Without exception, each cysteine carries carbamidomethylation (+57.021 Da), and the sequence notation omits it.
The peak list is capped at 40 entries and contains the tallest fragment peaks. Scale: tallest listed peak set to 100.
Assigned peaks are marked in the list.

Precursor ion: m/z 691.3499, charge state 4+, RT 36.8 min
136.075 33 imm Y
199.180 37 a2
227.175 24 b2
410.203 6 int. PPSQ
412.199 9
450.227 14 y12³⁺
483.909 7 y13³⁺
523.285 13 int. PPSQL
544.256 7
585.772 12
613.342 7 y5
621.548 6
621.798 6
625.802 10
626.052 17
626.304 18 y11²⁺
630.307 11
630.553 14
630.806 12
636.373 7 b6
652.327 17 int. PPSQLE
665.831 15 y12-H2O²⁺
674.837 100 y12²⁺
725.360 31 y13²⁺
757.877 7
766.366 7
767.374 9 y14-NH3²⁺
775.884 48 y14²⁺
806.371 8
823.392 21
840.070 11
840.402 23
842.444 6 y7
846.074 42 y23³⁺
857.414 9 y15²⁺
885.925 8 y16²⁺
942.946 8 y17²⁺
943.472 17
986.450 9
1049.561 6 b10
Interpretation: ILPPSQLENGYTTPNGHTTQTSLHR
Confidence: 90%
Mods: none
Precursor error: -2.8 ppm
Bond coverage: 11 of 24
Protein match: SLIT and NTRK-like protein 4 (SLITRK4, Q8IW52)
Position in protein: 274-298
Protein's organism: Homo sapiens

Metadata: The sample material stems from Homo sapiens. The protease used was trypsin. Note that fragmentation was by HCD.